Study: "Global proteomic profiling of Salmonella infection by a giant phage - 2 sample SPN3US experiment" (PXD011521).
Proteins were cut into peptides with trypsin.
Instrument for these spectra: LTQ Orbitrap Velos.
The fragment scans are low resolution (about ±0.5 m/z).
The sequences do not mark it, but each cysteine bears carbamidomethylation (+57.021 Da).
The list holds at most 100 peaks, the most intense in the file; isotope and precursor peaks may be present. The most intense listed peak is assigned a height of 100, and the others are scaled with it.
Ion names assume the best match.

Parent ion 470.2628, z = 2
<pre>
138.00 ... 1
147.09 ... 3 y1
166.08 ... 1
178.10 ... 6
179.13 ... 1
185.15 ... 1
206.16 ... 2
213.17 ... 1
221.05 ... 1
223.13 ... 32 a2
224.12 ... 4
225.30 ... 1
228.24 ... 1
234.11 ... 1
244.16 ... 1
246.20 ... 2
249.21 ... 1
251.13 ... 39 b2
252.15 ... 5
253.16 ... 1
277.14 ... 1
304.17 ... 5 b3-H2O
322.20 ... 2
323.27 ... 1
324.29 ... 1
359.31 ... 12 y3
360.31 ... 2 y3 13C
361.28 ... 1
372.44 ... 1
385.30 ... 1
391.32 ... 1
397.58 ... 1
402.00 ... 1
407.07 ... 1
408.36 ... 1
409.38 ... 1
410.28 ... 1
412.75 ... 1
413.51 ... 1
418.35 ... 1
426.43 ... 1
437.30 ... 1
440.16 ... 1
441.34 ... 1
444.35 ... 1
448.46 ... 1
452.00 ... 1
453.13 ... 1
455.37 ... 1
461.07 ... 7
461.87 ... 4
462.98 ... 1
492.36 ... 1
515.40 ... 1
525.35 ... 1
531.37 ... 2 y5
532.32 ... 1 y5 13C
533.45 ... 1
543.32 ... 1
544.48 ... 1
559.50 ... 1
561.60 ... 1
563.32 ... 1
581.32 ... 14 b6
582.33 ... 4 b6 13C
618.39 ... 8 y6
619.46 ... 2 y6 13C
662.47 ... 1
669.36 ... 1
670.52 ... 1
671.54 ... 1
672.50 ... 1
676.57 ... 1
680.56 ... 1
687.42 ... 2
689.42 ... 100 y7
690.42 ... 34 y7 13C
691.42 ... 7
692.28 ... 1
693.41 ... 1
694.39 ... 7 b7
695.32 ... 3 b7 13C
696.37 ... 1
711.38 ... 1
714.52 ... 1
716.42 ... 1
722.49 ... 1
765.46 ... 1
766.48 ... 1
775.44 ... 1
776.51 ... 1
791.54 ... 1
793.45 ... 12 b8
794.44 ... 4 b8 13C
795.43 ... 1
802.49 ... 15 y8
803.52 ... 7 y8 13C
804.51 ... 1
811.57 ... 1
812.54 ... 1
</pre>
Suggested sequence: HIASGDLVK
Probability: 99%
Calculated monoisotopic mass: 938.5185 Da; Precursor mass error: -8.0 ppm; Explained intensity: 80%; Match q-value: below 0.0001; Measured neutral mass: 938.511 Da